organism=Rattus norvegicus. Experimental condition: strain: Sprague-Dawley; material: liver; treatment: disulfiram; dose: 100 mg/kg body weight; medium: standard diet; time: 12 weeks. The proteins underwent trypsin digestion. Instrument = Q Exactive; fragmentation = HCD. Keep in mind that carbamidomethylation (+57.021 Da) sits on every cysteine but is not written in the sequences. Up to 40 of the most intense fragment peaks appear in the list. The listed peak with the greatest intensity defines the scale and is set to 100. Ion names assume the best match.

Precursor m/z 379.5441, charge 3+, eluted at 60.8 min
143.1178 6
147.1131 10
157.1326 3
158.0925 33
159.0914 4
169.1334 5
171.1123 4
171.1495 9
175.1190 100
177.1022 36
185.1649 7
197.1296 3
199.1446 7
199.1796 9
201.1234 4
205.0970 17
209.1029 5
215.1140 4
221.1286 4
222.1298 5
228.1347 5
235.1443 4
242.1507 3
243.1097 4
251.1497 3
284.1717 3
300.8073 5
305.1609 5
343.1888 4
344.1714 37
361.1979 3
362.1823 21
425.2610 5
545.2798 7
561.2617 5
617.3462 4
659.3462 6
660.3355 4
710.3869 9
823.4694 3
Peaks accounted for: 175.1190 = y1 | 425.2610 = y3 | 710.3869 = y6 | 823.4694 = y7 | 158.0925 = a3 | 243.1097 = internal GGQ
Peptide candidates: {"AGGQLGLDHLR": "probable, 90%"}
Mods: none | Chemical formula: C48H81N17O15 | Calculated monoisotopic mass: 1135.6098 Da | Mass error: +0.6 ppm | Share of listed intensity explained: 37% | Cleavages seen: 4 of 10 | Measured neutral mass: 1135.610 Da | Order taken from the database: A1-Q4, G6-D8, H9-L10